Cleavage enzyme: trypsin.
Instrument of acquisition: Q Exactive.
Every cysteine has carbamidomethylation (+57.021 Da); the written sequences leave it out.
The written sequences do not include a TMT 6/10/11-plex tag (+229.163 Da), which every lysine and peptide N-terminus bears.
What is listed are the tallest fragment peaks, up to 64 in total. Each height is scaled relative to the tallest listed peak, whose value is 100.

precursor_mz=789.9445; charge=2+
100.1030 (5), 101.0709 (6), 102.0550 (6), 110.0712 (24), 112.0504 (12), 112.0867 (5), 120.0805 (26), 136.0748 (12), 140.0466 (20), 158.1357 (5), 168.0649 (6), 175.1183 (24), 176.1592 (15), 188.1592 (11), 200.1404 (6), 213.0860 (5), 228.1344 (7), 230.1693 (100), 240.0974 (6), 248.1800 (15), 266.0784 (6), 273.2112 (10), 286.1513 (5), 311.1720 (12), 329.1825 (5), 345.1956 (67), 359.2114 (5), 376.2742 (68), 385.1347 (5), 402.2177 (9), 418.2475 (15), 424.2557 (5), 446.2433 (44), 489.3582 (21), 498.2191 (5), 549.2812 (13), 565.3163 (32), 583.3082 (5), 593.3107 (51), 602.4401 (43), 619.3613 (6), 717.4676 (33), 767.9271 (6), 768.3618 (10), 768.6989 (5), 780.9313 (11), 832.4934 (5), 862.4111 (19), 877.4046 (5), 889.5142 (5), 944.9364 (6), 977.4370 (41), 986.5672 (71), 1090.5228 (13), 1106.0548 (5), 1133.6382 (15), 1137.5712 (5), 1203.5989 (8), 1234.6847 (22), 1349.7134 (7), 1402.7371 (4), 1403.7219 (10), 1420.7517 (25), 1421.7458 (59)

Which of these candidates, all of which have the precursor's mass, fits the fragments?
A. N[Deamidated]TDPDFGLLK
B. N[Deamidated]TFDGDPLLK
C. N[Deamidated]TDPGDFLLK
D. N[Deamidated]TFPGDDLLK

D = N[Deamidated]TFPGDDLLK.

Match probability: 99%
Fragment annotation: 230.1693 is cleaved tag, 986.5672 is y7, 376.2742 is y1, 345.1956 is b1, 593.3107 is b3, 446.2433 is b2, 602.4401 is y3, 977.4370 is b7, 717.4676 is y4, 565.3163 is a3, 120.0805 is imm(F), 1234.6847 is y9, 489.3582 is y2, 862.4111 is b6, 1133.6382 is y8, 418.2475 is a2, 1090.5228 is b8, 780.9313 is prec-H2O 2+, 1203.5989 is b9, 498.2191 is internal PGDDL, 385.1347 is internal PGDD, 832.4934 is y5, 889.5142 is y6